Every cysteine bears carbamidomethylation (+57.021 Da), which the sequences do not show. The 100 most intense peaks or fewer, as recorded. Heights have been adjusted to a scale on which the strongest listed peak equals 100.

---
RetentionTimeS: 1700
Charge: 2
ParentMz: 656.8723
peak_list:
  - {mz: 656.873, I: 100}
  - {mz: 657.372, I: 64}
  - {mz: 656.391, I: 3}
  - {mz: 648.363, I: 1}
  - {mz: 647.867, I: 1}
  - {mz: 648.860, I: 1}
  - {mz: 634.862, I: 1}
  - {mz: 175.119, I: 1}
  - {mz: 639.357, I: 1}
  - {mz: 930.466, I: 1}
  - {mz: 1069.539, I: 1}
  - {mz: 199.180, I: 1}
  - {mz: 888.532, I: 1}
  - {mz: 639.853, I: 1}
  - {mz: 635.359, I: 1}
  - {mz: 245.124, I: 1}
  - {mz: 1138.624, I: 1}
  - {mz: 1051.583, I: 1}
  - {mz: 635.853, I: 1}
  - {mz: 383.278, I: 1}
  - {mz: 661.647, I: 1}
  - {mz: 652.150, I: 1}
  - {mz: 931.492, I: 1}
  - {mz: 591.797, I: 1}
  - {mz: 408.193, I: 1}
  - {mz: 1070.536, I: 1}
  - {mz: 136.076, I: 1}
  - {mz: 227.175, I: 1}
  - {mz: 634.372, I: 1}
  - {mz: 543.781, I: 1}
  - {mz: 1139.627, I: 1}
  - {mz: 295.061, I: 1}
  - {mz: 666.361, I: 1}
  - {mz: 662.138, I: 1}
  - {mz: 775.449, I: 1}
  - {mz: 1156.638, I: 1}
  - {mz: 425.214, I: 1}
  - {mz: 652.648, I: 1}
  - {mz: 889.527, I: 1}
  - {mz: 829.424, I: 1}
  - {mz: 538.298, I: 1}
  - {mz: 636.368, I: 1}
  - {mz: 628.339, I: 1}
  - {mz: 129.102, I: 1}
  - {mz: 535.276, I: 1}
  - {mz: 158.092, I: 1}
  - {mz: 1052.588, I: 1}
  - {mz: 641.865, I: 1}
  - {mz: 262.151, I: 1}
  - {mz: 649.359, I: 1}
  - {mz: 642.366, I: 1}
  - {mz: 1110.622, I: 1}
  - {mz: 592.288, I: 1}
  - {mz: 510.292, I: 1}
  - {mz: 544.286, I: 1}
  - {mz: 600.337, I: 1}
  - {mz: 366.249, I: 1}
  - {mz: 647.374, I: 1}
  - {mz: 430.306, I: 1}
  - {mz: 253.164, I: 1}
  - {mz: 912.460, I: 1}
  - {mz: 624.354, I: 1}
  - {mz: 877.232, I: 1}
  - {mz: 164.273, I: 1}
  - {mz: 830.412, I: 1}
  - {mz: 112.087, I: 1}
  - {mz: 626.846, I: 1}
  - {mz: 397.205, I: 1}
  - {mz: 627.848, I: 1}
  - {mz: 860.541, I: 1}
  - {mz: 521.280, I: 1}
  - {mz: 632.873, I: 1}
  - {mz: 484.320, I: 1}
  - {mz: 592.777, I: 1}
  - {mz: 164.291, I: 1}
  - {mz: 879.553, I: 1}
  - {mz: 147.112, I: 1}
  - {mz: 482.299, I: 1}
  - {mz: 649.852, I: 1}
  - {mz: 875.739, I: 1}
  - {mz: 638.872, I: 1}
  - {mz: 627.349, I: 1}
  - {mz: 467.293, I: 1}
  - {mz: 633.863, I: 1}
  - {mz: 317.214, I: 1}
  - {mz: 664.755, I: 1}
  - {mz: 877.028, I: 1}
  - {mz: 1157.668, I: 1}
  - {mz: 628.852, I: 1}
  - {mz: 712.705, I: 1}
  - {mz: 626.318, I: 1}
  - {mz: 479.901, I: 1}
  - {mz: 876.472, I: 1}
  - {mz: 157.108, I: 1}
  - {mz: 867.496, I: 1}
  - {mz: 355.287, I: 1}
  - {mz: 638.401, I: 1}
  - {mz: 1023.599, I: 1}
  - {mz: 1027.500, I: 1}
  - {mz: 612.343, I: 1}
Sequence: LIRTYQLYSR [0.99]
Modifications: none; Monoisotopic mass: 1311.7299 Da; Intensity explained: 95%; Neutral mass: 1311.730 Da
Labelled peaks: 112.087 = immonium R-17; 136.076 = immonium Y; 157.108 = y(1)-18; 158.092 = y(1)-17; 175.119 = y(1); 199.180 = a(2); 227.175 = b(2); 245.124 = y(2)-17; 262.151 = y(2); 355.287 = a(3); 366.249 = b(3)-17; 383.278 = b(3); 408.193 = y(3)-17; 425.214 = y(3); 467.293 = b(4)-17; 484.320 = b(4); 521.280 = y(4)-17; 535.276 = y(8)-17^2+; 538.298 = y(4); 543.781 = y(8)^2+; 544.286 = y(8)^2+ isotope; 600.337 = y(9)^2+; 647.867 = precursor-18^2+; 648.363 = precursor-17^2+; 648.860 = precursor-17^2+ isotope; 649.359 = precursor-17^2+ 2nd isotope; 656.873 = precursor^2+; 657.372 = precursor^2+ isotope; 666.361 = y(5); 775.449 = b(6); 829.424 = y(6); 860.541 = a(7); 888.532 = b(7); 889.527 = b(7) isotope; 912.460 = y(7)-18; 930.466 = y(7); 1023.599 = a(8); 1051.583 = b(8); 1052.588 = b(8) isotope; 1069.539 = y(8)-17; 1070.536 = y(8)-17 isotope; 1138.624 = b(9); 1139.627 = b(9) isotope

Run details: Fragmentation used: HCD. The peptides are synthetic standards.